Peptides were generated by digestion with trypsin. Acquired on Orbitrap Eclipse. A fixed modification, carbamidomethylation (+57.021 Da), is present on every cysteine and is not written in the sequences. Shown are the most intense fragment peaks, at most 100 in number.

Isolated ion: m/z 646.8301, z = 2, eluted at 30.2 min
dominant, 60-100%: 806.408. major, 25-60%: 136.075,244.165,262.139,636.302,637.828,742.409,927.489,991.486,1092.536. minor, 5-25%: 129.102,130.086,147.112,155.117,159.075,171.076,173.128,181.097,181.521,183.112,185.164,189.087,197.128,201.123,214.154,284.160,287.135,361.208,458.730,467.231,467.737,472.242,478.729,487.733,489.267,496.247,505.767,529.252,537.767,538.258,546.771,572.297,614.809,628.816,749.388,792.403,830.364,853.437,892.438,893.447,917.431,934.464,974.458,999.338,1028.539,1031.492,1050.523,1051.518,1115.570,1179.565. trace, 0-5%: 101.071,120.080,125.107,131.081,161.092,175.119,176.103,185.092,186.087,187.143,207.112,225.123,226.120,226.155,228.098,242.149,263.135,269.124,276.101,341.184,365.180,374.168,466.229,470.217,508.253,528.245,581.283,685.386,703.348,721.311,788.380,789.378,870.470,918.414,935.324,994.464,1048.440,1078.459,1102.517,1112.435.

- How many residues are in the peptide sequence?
  Length: 12 residues.

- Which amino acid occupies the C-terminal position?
  It is lysine (K).

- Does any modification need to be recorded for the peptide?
  Yes, oxidation on M8.

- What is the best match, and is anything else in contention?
  LSTGQGLM(ox)QVDK (confident, 99%)

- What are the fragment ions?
  806.41: y7+; 991.49: y9+; 742.41: y7-CH4SO+; 262.14: y2+; 636.30: y5+; 637.83: precursor-H2O++; 1092.54: y10+; 927.49: y9-CH4SO+; 537.77: y10-H2O++; 173.13: a2+; 201.12: b2+; 147.11: y1+; 129.10: y1-H2O+; 284.16: b3-H2O+; 1028.54: y10-CH4SO+; 917.43: y8-NH3+; 489.27: y4+; 934.46: y8+; 361.21: y3+; 749.39: y6+; 546.77: y10++; 1179.57: y11+; 458.73: y8-H2O++; 467.74: y8++; 189.09: internal ST; 130.09: y1-NH3+; 183.11: b2-H2O+; 496.25: y9++; 1115.57: y11-CH4SO+; 287.14: internal TGQ; 171.08: internal ST-H2O; 974.46: y9-NH3+; 159.08: internal TG; 487.73: y9-NH3++; 538.26: y10-NH3++; 472.24: y4-NH3+; 186.09: internal GQ; 269.12: internal TGQ-H2O; 101.07: immonium Q; 131.08: internal TG-CO; 685.39: y6-CH4SO+; 789.38: y7-NH3+; 374.17: internal STGQ; 870.47: y8-CH4SO+; 341.18: b4-H2O+; 161.09: internal ST-CO; 276.10: internal M(ox)Q; 581.28: y11-H2O++

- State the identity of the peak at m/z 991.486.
  What appears at m/z 991.486 is y9+, namely the last 9 residues (GQGLMQVDK), charge 1+.

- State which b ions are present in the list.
  b2.

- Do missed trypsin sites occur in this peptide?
  None.